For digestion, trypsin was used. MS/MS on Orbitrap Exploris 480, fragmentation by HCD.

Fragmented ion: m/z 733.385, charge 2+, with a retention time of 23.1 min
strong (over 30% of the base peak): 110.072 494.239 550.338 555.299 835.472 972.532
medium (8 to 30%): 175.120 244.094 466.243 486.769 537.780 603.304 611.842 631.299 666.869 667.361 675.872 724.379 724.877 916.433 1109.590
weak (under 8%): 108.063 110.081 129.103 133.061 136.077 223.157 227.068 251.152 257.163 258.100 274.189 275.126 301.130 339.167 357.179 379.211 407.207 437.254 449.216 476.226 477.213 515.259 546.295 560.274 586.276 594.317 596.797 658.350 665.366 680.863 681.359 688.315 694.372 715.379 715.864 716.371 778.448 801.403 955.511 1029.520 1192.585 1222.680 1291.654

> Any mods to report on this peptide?
None to report.

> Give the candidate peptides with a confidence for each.
* DQLHHGLDLYVR (0.99)

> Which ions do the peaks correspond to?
{"H immonium": 110.072, "Y immonium": 136.077, "y_1": 175.120, "internal LH-28": 223.157, "b_2-17": 227.068, "b_2": 244.094, "internal LH": 251.152, "y_2-17": 257.163, "y_2": 274.189, "internal HH": 275.126, "b_3-18": 339.167, "b_3": 357.179, "internal QLH": 379.211, "y_3": 437.254, "a_4": 466.243, "b_4-18": 476.226, "b_4-17": 477.213, "y_8^2": 486.769, "b_4": 494.239, "b_9^2": 515.259, "y_9-18^2": 546.295, "y_4": 550.338, "y_9^2": 555.299, "b_10^2": 596.797, "a_5": 603.304, "y_10^2": 611.842, "b_5": 631.299, "y_5": 665.366, "y_11-18^2": 666.869, "y_11-17^2": 667.361, "y_11^2": 675.872, "b_6": 688.315, "p-18^2": 724.379, "p-17^2": 724.877, "y_6": 778.448, "b_7": 801.403, "y_7": 835.472, "b_8": 916.433, "y_8-17": 955.511, "y_8": 972.532, "b_9": 1029.520, "y_9": 1109.590, "b_10": 1192.585, "y_10": 1222.680, "b_11": 1291.654}

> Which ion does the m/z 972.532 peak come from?
m/z: 972.532 | Ion: y_8 | Description: the last 8 residues (HGLDLYVR), charge 1+

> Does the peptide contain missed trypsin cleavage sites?
Count: 0.